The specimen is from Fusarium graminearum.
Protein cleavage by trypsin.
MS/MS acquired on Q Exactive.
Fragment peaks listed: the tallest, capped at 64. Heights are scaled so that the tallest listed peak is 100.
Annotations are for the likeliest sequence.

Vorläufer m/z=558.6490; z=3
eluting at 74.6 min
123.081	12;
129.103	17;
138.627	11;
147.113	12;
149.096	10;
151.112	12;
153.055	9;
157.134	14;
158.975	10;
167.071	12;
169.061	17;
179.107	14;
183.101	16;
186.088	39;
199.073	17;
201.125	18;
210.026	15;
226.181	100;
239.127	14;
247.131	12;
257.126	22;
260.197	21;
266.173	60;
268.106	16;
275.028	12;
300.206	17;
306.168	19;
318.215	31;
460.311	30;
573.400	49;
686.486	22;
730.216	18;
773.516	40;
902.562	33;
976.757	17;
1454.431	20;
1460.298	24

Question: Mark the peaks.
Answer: 129.103 y1-H2O | 147.113 y1 | 169.061 b2-NH3 | 186.088 b2 | 257.126 b3 | 260.197 y2 | 460.311 y4 | 573.400 y5 | 686.486 y6 | 773.516 y7 | 902.562 y8

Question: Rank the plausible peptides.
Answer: GQALESSVESLISLLK (prob. 99%)